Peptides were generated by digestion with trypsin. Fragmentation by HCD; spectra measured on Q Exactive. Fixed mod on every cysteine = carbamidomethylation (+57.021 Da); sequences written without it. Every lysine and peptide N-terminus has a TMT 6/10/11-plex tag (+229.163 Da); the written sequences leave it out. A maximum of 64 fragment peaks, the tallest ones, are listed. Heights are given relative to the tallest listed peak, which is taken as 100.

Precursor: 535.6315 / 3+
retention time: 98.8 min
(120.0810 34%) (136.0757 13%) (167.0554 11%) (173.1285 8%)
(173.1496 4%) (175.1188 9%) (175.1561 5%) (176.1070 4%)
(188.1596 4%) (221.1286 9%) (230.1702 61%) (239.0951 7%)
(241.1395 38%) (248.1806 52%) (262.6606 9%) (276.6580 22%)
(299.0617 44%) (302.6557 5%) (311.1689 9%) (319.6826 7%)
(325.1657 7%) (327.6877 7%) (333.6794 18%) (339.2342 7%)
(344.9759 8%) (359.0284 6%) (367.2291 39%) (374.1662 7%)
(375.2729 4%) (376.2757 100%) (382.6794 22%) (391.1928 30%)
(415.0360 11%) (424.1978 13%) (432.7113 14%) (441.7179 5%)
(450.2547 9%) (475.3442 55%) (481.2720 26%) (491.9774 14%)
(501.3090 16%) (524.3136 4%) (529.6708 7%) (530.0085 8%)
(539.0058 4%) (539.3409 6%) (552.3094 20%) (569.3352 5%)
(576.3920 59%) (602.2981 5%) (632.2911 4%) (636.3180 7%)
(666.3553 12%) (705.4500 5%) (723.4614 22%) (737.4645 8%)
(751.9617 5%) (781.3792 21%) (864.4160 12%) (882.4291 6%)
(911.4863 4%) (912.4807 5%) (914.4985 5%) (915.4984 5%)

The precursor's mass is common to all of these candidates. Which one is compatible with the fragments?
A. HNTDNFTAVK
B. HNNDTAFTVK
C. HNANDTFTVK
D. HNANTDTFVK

Candidate C.

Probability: 0.99
Peak identities: Imm-F (120.0810), cleaved tag (230.1702), b2++ (241.1395), b3++ (276.6580), b4-NH3++ (325.1657), b4++ (333.6794), a1 (339.2342), b1 (367.2291), y1 (376.2757), b5-NH3++ (382.6794), b5++ (391.1928), b6-H2O++ (432.7113), b6++ (441.7179), y2 (475.3442), b2 (481.2720), a3 (524.3136), b3 (552.3094), y3 (576.3920), b4 (666.3553), y4-H2O (705.4500), y4 (723.4614), b5 (781.3792), b6-H2O (864.4160), b6 (882.4291)